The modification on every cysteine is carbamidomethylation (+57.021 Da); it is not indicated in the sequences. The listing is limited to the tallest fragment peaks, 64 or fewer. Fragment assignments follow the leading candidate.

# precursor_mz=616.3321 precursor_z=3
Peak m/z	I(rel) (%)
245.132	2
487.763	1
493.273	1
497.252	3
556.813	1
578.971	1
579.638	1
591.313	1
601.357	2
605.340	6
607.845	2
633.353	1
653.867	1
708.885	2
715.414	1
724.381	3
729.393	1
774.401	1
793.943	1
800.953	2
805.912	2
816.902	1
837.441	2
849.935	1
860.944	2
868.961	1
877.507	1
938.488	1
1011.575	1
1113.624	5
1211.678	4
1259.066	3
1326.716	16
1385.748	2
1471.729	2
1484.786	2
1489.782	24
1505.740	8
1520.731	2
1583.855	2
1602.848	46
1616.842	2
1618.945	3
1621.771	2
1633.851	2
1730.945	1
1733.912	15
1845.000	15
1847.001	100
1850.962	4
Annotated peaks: 1011.575 y9, 1326.716 y12 +EVS, 1489.782 y13 +Y, 1602.848 y14 +I, 1733.912 y15 +M, 245.132 b2 +LM, 1847.001 p
Possible peptides: {"LMIYEVSKRPSGVPDR": "90%"}
Mods: none
Calculated monoisotopic mass: 1845.9771 Da
Precursor mass error: -1.4 ppm
Bonds covered: 5 of 15
Species: Homo sapiens
Measured neutral mass: 1845.974 Da
Residues the ladder does not order: E5-S7, K8-R16

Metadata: The origin of the sample is Homo sapiens. Digestion protease: trypsin. Instrument for these spectra: maXis.